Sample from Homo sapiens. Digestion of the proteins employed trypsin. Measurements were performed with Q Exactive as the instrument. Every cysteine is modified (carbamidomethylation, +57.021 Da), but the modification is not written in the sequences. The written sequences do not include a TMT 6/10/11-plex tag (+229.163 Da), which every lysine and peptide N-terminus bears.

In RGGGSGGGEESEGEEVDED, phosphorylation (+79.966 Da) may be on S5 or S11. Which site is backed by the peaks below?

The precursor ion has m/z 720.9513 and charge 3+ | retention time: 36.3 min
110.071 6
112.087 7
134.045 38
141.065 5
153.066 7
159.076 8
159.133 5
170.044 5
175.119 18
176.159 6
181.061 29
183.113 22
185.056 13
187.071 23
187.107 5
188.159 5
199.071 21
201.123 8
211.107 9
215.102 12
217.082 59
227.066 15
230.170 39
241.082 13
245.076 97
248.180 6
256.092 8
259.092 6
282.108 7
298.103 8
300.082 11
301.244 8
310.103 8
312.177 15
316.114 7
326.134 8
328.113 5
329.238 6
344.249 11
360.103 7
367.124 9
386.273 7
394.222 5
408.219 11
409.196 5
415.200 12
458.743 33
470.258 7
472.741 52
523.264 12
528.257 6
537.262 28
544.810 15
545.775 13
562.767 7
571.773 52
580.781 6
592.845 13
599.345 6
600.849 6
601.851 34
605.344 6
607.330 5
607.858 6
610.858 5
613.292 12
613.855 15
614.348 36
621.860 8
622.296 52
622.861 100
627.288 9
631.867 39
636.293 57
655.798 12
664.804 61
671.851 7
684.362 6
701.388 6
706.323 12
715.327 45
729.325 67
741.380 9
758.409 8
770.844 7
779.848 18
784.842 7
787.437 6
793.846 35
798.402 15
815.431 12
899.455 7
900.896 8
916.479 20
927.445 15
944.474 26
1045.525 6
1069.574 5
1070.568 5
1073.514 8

The site of modification is S11; the peptide is RGGGSGGGEES(+79.97)EGEEVDED. Supporting ion data: b9++ at 472.741, b10++ at 537.262 and b9+ at 944.474. Fit: S11, not S5.

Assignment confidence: 99%
Labelled peaks: y1+ +D 134.05, b1+ +R 386.27, b6+ 701.39, b7+ +G 758.41, b8+ +G 815.43, b8++ 408.22, b9+ +E 944.47, b9++ 472.74, b10+ +E 1073.51, b10++ 537.26, y2-H2O+ 245.08, y3-H2O+ 360.10, b6-NH3+ 684.36, b7-NH3+ 741.38, b8-NH3+ 798.40, b9-NH3+ 927.45, b10-H2O++ 528.26, b11-H3PO4++ 571.77, b12-H3PO4++ 636.29, b13-H3PO4++ 664.80, b14-H3PO4++ 729.33, b15-H3PO4++ 793.85, b17-H3PO4++ 900.90, a8+ 787.44, a9+ 916.48, a10+ 1045.53, int(GEE-H2O) 298.10, int(GEE) 316.11, imm(R-NH3) 112.09, intact tag 230.17